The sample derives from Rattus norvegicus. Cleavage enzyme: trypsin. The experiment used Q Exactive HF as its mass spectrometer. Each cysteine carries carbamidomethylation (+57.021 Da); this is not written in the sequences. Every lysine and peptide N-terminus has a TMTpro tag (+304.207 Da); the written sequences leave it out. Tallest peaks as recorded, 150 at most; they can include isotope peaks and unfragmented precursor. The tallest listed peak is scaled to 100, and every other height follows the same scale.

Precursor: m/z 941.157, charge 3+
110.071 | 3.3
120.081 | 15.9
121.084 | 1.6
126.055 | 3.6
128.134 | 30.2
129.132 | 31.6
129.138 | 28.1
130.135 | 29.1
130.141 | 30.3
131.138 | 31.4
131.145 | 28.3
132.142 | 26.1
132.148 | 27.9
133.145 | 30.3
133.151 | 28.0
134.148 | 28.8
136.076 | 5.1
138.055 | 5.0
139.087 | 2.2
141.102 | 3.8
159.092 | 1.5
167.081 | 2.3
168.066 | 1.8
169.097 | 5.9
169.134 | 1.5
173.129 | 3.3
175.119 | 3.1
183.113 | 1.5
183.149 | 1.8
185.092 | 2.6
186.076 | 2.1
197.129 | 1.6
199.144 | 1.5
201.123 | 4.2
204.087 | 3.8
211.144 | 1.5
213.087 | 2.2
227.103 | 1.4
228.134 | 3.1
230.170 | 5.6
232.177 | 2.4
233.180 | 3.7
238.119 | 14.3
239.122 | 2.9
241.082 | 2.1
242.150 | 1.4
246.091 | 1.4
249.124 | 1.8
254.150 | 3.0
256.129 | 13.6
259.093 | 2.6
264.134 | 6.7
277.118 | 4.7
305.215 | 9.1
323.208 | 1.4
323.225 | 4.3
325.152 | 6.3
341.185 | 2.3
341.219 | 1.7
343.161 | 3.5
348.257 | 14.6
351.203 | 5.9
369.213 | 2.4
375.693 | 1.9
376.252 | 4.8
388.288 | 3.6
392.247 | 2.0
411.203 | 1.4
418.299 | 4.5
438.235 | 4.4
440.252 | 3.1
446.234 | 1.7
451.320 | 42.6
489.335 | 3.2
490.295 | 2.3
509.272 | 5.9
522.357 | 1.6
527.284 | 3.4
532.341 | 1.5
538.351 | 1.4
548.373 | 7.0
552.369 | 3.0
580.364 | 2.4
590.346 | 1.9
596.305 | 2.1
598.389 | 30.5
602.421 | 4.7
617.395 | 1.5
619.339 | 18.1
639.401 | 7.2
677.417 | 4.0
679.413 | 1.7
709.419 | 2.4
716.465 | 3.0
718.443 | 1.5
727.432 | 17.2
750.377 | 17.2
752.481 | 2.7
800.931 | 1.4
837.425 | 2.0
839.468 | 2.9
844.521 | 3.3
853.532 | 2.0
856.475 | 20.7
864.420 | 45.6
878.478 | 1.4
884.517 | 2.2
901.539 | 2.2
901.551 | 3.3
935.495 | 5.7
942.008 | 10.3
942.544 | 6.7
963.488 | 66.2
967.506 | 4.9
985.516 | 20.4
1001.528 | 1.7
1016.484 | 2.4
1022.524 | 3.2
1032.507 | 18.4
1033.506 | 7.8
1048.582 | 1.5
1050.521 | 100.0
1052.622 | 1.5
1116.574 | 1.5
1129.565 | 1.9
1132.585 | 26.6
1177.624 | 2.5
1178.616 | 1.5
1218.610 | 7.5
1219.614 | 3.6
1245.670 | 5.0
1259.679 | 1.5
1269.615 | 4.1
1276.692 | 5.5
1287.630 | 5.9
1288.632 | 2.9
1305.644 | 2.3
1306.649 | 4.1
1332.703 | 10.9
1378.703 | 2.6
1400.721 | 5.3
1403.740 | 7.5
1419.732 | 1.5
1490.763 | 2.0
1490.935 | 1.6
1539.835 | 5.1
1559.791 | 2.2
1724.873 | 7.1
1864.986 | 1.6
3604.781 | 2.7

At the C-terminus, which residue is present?
Lysine, written K.

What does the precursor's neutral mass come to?
2820.449 Da; that is (m/z − 1.00728) times 3.

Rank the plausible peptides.
* ANEMNVSPASLASLFEEEFK (confidence 0.99)

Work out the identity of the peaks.
120.081 -> immonium F, 121.084 -> immonium F+i, 128.134 -> reporter, 129.132 -> reporter, 129.138 -> reporter, 130.135 -> reporter, 130.141 -> reporter, 131.138 -> reporter, 131.145 -> reporter, 132.142 -> reporter, 132.148 -> reporter, 133.145 -> reporter, 133.151 -> reporter, 134.148 -> reporter, 141.102 -> int. PA-28, 167.081 -> int. SP-18, 169.097 -> int. PA, 173.129 -> int. SL-28, 183.113 -> int. SL-18, 185.092 -> int. SP, 201.123 -> int. SL, 238.119 -> int. SPA-18, 239.122 -> int. SPA-18+i, 241.082 -> int. EE-18, 246.091 -> int. MN, 249.124 -> int. FE-28, 256.129 -> int. SPA, 259.093 -> int. EE, 277.118 -> int. FE, 305.215 -> tag ion, 343.161 -> int. SPAS, 348.257 -> a1, 369.213 -> int. PASL, 376.252 -> b1, 440.252 -> int. PASLA, 451.320 -> y1, 490.295 -> b2, 527.284 -> int. PASLAS, 598.389 -> y2, 619.339 -> b3, 709.419 -> y3-18, 727.432 -> y3, 750.377 -> b4, 856.475 -> y4, 864.420 -> b5, 935.495 -> a6, 963.488 -> b6, 967.506 -> y5-18, 985.516 -> y5, 1022.524 -> a7, 1032.507 -> b7-18, 1033.506 -> b7-18+i, 1050.521 -> b7, 1129.565 -> b8-18, 1132.585 -> y6, 1218.610 -> b9, 1219.614 -> b9+i, 1245.670 -> y7, 1287.630 -> b10-18, 1288.632 -> b10-18+i, 1305.644 -> b10, 1332.703 -> y8, 1400.721 -> b11-18, 1403.740 -> y9

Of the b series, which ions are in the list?
b1, b2, b3, b4, b5, b6, b7, b9 and b10.

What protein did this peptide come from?
cysteine--tRNA ligase (Cars2, A0A8I5ZXZ9), residues 188 to 207 (not unique: other genes encoding it, 1).

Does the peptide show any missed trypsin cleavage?
No.

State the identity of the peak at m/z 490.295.
The signal at m/z 490.295 corresponds to b2, namely the first 2 residues (AN), charge 1+.